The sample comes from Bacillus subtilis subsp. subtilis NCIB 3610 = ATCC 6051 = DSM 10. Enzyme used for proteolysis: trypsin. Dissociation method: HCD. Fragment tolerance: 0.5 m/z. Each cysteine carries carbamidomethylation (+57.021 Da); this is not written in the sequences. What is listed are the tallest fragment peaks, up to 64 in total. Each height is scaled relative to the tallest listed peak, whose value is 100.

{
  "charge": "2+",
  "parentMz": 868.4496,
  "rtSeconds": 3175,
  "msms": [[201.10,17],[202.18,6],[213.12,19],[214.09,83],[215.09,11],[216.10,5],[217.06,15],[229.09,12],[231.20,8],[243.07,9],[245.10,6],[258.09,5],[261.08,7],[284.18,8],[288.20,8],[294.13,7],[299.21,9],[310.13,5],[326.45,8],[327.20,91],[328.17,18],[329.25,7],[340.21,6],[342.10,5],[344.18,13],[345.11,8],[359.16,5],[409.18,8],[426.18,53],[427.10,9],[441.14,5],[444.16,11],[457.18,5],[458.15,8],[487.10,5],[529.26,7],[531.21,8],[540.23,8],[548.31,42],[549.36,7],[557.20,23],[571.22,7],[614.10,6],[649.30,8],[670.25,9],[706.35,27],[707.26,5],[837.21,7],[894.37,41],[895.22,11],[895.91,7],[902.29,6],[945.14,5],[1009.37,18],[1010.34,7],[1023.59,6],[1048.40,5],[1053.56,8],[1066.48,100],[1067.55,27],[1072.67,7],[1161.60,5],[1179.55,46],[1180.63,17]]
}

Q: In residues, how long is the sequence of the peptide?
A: 16 residues in total.

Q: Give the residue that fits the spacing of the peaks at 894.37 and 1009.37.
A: That is a gap of 115.00, so it matches aspartate (D) (residue mass 115.03).

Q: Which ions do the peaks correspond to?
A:
288.20: y2
548.31: y4
649.30: y5
706.35: y6
894.37: y8
1009.37: y9
1066.48: y10
1179.55: y11
214.09: b2
327.20: b3
426.18: b4
557.20: b5
670.25: b6
531.21: y4-17
1048.40: y10-18
1161.60: y11-18
310.13: b3-17
409.18: b4-17
540.23: b5-17
299.21: a3
529.26: a5
427.10: b4+i
549.36: y4+i
707.26: y6+i
895.22: y8+i
1010.34: y9+i
1067.55: y10+i
1180.63: y11+i

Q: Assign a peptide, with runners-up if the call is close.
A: NVIVMIGDGMGTPYIR
Posterior probability: 0.99

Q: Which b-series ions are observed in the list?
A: b2, b3, b4, b5 and b6.

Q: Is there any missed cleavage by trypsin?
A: The peptide contains none.

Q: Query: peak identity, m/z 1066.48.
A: m/z 1066.48 = y10; the last 10 residues (GDGMGTPYIR), charge 1+.

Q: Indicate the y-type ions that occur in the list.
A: y2, y4, y5, y6, y8, y9, y10 and y11.